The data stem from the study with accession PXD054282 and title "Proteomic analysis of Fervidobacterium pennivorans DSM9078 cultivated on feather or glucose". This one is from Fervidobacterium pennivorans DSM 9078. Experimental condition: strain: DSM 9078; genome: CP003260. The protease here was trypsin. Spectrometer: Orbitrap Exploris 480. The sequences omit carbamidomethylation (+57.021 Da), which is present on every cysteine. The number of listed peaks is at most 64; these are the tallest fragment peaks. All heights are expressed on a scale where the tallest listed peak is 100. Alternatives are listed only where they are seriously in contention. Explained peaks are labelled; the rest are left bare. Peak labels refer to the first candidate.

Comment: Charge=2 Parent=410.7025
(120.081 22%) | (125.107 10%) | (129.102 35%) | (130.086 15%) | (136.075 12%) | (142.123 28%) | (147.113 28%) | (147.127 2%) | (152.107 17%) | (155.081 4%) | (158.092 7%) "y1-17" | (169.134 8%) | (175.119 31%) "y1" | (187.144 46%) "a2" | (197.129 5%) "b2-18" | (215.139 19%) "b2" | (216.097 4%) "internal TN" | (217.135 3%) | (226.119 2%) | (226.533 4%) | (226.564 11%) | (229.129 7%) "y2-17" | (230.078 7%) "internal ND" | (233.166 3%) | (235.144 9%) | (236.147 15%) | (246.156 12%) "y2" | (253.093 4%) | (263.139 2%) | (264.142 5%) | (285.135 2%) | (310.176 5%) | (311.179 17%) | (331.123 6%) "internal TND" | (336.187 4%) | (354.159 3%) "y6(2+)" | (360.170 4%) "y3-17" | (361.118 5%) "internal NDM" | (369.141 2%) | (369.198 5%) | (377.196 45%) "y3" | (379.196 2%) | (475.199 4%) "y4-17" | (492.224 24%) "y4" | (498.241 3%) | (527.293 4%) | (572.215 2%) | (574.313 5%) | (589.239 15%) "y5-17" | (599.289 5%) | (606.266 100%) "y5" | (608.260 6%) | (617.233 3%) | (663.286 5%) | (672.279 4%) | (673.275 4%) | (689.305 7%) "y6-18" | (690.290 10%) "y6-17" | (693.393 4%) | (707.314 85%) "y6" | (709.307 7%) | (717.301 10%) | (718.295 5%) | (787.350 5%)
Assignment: LTNDMAR
Assignment confidence: 99%
Elemental formula: C32H57N11O12S; Theoretical neutral mass: 819.3909 Da; Explained intensity: 56%; Protein: AICAR transformylase/IMP cyclohydrolase PurH (Ferpe_1480, H9UDF6); Position in protein: 285-291; Species: Fervidobacterium pennivorans